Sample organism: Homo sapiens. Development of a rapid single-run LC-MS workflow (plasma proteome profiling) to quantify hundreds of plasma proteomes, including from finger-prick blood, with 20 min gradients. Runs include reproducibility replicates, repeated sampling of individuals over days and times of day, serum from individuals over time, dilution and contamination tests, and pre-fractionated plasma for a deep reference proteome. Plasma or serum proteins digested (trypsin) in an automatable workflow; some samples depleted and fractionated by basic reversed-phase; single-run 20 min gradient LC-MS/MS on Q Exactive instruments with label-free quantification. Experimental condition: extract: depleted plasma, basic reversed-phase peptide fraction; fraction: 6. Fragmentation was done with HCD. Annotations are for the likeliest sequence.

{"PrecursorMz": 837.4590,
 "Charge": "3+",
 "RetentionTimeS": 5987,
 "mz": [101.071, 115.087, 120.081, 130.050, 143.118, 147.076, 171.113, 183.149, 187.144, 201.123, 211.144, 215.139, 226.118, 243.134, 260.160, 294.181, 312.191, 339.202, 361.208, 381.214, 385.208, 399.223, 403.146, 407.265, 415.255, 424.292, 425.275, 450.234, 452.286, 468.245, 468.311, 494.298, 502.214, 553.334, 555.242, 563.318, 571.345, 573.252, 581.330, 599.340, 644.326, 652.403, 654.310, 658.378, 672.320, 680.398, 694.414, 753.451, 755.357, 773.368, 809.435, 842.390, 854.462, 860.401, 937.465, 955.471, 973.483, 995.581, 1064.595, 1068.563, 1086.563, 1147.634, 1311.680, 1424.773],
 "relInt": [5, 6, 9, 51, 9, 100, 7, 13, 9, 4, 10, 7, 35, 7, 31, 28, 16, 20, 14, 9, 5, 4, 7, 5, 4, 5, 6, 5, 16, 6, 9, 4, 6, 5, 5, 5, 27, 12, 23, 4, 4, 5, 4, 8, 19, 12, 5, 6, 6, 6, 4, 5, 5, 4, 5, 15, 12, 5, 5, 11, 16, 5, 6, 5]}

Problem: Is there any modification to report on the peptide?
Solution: No.

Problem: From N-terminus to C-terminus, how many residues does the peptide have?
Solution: 24 residues long.

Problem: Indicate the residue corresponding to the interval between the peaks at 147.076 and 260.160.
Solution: The residue mass of leucine or isoleucine (L/I) is 113.084, which matches the gap of 113.084.

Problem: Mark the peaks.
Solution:
147.076: y1+
260.160: y2+
361.208: y3+
571.345: y5+
658.378: y6+
171.113: b2+
502.214: b5+
573.252: b6+
672.320: b7+
773.368: b8+
860.401: b9+
973.483: b10+
1086.563: b11+
1311.680: b13+
1424.773: b14+
130.050: y1-NH3+
243.134: y2-NH3+
553.334: y5-H2O+
555.242: b6-H2O+
654.310: b7-H2O+
755.357: b8-H2O+
842.390: b9-H2O+
955.471: b10-H2O+
1068.563: b11-H2O+
143.118: a2+
644.326: a7+
183.149: int LP-CO
187.144: int IT-CO
201.123: int LS
211.144: int LP
215.139: int IT
226.118: int PQ
294.181: int PIT-H2O
312.191: int PIT
339.202: int LPQ
385.208: int SSPI
399.223: int SPIT
403.146: int SDEA
415.255: int TSLL
425.275: int PITL
452.286: int LLPQ
581.330: int PQLIE
680.398: int PQLIEV
101.071: immonium Q

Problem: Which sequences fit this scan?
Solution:
1. GLSDEAVTSLLPQLIEVSSPITLQ (confidence 0.99)